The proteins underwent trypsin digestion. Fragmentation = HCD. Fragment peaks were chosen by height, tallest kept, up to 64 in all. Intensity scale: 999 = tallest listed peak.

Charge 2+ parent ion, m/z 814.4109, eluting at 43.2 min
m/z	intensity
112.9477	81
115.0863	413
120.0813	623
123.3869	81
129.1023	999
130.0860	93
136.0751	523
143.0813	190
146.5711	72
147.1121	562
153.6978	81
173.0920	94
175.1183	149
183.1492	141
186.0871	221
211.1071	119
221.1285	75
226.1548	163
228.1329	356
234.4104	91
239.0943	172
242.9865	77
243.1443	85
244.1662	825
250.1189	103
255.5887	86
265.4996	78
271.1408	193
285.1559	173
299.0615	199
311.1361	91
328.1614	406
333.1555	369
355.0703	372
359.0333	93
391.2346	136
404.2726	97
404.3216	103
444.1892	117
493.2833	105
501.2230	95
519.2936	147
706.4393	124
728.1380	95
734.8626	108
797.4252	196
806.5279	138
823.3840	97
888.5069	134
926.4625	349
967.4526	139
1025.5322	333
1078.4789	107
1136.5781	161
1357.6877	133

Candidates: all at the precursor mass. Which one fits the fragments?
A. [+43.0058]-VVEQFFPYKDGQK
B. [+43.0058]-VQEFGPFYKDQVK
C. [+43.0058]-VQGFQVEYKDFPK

Answer: C
b and y ions with a match: 2 for A, 4 for B and 10 for C.

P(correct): 99%
Ion assignments:
| m/z | ion |
|---|---|
| 147.1121 | y1 |
| 244.1662 | y2 |
| 391.2346 | y3 |
| 797.4252 | y6 |
| 926.4625 | y7 |
| 1025.5322 | y8 |
| 1357.6877 | y11 |
| 143.0813 | b1 |
| 271.1408 | b2 |
| 328.1614 | b3 |
| 129.1023 | y1-H2O |
| 130.0860 | y1-NH3 |
| 226.1548 | y2-H2O |
| 734.8626 | y12-NH3++ |
| 311.1361 | b3-NH3 |
| 115.0863 | a1 |
| 243.1443 | a2 |
| 186.0871 | internal QG |
| 228.1329 | internal QV |
| 333.1555 | internal QGF |
| 120.0813 | imm(F) |
| 136.0751 | imm(Y) |